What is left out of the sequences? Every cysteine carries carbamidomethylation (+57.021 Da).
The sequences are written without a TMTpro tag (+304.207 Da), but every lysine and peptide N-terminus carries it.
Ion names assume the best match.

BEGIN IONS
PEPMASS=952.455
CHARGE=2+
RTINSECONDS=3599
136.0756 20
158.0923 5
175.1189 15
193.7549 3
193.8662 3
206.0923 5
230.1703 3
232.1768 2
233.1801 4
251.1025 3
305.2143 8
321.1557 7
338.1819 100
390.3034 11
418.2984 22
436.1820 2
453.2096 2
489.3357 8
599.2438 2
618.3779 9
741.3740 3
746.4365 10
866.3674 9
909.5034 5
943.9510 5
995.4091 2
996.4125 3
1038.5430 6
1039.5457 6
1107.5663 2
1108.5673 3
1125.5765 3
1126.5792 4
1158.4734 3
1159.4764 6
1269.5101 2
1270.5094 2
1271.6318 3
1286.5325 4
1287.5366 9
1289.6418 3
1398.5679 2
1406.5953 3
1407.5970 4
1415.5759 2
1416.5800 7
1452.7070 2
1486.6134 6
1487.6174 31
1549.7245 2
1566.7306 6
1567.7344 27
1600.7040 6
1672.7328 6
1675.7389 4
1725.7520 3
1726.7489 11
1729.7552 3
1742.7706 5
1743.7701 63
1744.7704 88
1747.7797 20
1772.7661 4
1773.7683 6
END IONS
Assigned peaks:
  175.1189 y1
  338.1819 y2
  453.2096 y3
  866.3674 y6
  995.4091 y7
  1158.4734 y8
  1286.5325 y9
  1415.5759 y10
  1486.6134 y11
  418.2984 b1
  489.3357 b2
  618.3779 b3
  746.4365 b4
  909.5034 b5
  1038.5430 b6
  1125.5765 b7
  1566.7306 b10
  158.0923 y1-NH3
  321.1557 y2-NH3
  436.1820 y3-NH3
  599.2438 y4-NH3
  1269.5101 y9-NH3
  1107.5663 b7-H2O
  390.3034 a1
  943.9510 precursor-NH3 2+
  251.1025 int SY
  136.0756 Y immonium
  305.2143 whole tag
  996.4125 y7 13C
  1039.5457 b6 13C
  1126.5792 b7 13C
  1270.5094 y9-NH3 13C
Candidate: IAEQYESYYDYR
Assignment confidence: high, 99%
Modified residues: only the fixed ones | Explained intensity: 46% | Protein match: Dedicator of cytokinesis protein 4 (Dock4, P59764) | Observed mass: 1902.895 Da | Residues the ladder does not order: none

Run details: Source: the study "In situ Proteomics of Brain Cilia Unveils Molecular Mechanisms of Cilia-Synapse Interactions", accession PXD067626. The sample material stems from Mus musculus. Recorded for this sample: extract: streptavidin-enriched biotinylated proteins; fraction: fraction 3. Digestion enzyme: trypsin. Fragmentation: HCD.